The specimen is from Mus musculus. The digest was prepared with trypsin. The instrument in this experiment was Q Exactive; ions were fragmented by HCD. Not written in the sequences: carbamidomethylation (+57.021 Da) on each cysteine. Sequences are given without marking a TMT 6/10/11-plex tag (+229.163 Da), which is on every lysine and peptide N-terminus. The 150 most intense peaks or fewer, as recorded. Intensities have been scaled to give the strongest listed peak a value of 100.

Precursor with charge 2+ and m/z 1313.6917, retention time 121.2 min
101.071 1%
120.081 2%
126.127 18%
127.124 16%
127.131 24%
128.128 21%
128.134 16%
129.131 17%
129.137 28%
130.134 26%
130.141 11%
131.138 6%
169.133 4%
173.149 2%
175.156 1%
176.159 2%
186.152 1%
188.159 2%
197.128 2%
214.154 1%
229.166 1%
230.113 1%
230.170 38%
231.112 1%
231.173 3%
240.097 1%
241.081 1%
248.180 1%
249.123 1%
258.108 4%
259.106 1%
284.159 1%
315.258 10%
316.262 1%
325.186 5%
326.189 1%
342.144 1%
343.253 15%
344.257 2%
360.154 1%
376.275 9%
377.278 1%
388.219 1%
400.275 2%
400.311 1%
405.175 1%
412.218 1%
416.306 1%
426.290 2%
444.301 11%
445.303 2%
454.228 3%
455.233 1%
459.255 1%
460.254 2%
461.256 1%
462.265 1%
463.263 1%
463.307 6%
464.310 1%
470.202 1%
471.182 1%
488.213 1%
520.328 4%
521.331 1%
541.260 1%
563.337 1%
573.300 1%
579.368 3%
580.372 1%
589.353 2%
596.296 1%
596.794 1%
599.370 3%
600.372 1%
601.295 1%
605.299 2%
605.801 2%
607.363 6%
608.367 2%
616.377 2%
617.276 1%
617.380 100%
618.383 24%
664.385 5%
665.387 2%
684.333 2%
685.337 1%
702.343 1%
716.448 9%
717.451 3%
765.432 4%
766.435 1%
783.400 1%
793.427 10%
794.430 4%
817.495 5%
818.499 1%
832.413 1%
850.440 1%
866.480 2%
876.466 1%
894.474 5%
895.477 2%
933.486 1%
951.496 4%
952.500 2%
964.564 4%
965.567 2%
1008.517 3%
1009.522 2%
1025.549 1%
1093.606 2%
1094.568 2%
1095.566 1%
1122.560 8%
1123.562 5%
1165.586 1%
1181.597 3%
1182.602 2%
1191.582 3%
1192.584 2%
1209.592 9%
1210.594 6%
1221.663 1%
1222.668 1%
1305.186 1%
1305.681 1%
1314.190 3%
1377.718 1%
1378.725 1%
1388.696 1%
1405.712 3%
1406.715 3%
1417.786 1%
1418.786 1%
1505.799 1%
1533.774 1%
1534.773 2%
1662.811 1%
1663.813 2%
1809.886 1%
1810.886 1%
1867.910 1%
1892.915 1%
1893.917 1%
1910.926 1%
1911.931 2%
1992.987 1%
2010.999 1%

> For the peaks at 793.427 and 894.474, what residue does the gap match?
Here the gap is 101.047, a match for threonine (T) with its residue mass of 101.048.

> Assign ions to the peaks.
Q immonium = 101.071, F immonium = 120.081, reporter ion = 126.127, reporter ion = 127.124, reporter ion = 127.131, reporter ion = 128.128, reporter ion = 128.134, reporter ion = 129.131, reporter ion = 129.137, reporter ion = 130.134, reporter ion = 130.141, reporter ion = 131.138, int(PV-CO) = 169.133, int(PV) = 197.128, int(QE-CO) = 230.113, whole tag = 230.170, int(FT-H2O) = 231.112, whole tag 13C = 231.173, int(QE-H2O) = 240.097, int(FT) = 249.123, int(QE) = 258.108, int(SPV) = 284.159, a1 = 315.258, a1 13C = 316.262, int(PVQ) = 325.186, int(PVQ) 13C = 326.189, b1 = 343.253, b1 13C = 344.257, y1 = 376.275, y1 13C = 377.278, int(QEF) = 405.175, int(SPVQ) = 412.218, a2 = 416.306, b2-H2O = 426.290, b2 = 444.301, b2 13C = 445.303, int(PVQE) = 454.228, int(PVQE) 13C = 455.233, y2 = 463.307, y2 13C = 464.310, y3 = 520.328, y3 13C = 521.331, a3 = 579.368, a3 13C = 580.372, b3-H2O = 589.353, y4-H2O = 599.370, y4-H2O 13C = 600.372, int(PVQEF) = 601.295, b3 = 607.363, b3 13C = 608.367, y4 = 617.380, y4 13C = 618.383, b4 = 664.385, b4 13C = 665.387, int(PVQEFT) = 702.343, y5 = 716.448, y5 13C = 717.451, a5 = 765.432, a5 13C = 766.435, b5 = 793.427, b5 13C = 794.430, y6 = 817.495, y6 13C = 818.499, a6 = 866.480, b6-H2O = 876.466, b6 = 894.474, b6 13C = 895.477, b7-H2O = 933.486, b7 = 951.496, b7 13C = 952.500, y7 = 964.564, y7 13C = 965.567, b8 = 1008.517, b8 13C = 1009.522, y8 = 1093.606, a9 = 1094.568, a9 13C = 1095.566, b9 = 1122.560, b9 13C = 1123.562, a10 = 1181.597, a10 13C = 1182.602, b10-H2O = 1191.582, b10-H2O 13C = 1192.584, b10 = 1209.592, b10 13C = 1210.594, y9 = 1221.663, y9 13C = 1222.668, precursor-NH3++ = 1305.186, precursor-NH3++ 13C = 1305.681, a12 = 1377.718, a12 13C = 1378.725, b12-NH3 = 1388.696, b12 = 1405.712, b12 13C = 1406.715, y11 = 1417.786, y11 13C = 1418.786, b13 = 1533.774, b13 13C = 1534.773, b14 = 1662.811, b14 13C = 1663.813, b15 = 1809.886, b15 13C = 1810.886, b16-H2O = 1892.915, b16-NH3 = 1893.917, b16 = 1910.926, b16 13C = 1911.931

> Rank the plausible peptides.
ITYGETGGNSPVQEFTVPGSK - 99%